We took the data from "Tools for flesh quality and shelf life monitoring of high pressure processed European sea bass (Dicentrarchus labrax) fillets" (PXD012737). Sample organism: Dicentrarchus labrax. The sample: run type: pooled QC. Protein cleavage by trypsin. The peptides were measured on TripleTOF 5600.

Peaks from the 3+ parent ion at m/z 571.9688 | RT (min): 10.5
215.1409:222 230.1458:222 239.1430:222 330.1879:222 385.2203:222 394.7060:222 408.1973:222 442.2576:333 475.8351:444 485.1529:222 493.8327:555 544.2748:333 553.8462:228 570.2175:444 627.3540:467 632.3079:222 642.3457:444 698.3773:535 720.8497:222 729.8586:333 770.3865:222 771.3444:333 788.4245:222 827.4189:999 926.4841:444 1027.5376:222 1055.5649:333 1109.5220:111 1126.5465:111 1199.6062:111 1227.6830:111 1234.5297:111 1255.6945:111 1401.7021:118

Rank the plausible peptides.
VRELEAEVEAEQRR [99%]

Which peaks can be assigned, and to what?
- 230.1458: y3 2+
- 330.1879: y5 2+
- 385.2203: b3
- 394.7060: y6 2+
- 442.2576: y3-NH3
- 544.2748: y9 2+
- 627.3540: b5
- 698.3773: b6
- 720.8497: y12-H2O 2+
- 729.8586: y12 2+
- 770.3865: b13 2+
- 827.4189: b7
- 926.4841: b8
- 1109.5220: b10-NH3
- 1126.5465: b10